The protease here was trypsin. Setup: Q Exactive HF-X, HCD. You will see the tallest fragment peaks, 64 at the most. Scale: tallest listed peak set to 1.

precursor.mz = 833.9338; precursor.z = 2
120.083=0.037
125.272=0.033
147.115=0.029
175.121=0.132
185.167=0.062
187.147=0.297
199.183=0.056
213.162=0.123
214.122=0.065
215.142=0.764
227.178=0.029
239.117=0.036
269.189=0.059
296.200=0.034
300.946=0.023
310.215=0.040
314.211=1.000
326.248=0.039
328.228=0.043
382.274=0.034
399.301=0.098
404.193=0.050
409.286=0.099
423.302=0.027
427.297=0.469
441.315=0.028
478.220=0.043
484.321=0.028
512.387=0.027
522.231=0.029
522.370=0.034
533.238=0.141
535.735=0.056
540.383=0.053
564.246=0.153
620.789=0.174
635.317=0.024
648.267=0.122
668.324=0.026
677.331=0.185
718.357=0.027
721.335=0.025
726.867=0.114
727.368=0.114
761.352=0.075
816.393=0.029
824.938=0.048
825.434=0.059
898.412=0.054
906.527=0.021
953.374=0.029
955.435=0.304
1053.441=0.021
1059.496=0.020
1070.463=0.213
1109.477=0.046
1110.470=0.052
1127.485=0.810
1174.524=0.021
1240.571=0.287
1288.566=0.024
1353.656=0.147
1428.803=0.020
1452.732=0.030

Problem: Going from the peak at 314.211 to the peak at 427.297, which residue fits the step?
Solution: The difference is 113.086, which corresponds to leucine or isoleucine (L/I), residue mass 113.084.

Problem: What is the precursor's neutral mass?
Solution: 1665.853 Da, which is the difference m/z − 1.00728 multiplied by 2.

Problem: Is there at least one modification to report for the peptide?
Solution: Yep: deamidation on N7.

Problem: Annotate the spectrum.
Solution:
| m/z | ion |
|---|---|
| 175.121 | y1 +R |
| 404.193 | y3 +ND |
| 533.238 | y4 +E |
| 648.267 | y5 +D |
| 761.352 | y6 +I |
| 898.412 | y7 +H |
| 955.435 | y8 +G |
| 478.220 | y8(2+) |
| 1070.463 | y9 +N[Deamidated] |
| 535.735 | y9(2+) |
| 1127.485 | y10 +G |
| 564.246 | y10(2+) |
| 1240.571 | y11 +I |
| 620.789 | y11(2+) |
| 1353.656 | y12 +L |
| 677.331 | y12(2+) |
| 1452.732 | y13 +V |
| 726.867 | y13(2+) |
| 215.142 | b2 +TL |
| 314.211 | b3 +V |
| 427.297 | b4 +L |
| 540.383 | b5 +I |
| 1053.441 | y9-NH3 |
| 1109.477 | y10-H2O |
| 668.324 | y12-H2O(2+) |
| 718.357 | y13-NH3(2+) |
| 296.200 | b3-H2O |
| 409.286 | b4-H2O |
| 522.370 | b5-H2O |
| 187.147 | a2 |
| 399.301 | a4 |
| 512.387 | a5 |
| 185.167 | int(LV-CO) |
| 199.183 | int(LI-CO) |
| 213.162 | int(LV) |
| 227.178 | int(LI) |
| 326.248 | int(LVL) |
| 727.368 | y13(2+) iso1 |
| 1110.470 | y10-H2O iso1 |

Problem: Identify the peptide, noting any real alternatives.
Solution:
1. TLVLIGN[Deamidated]GHIDENDR (confidence 0.99)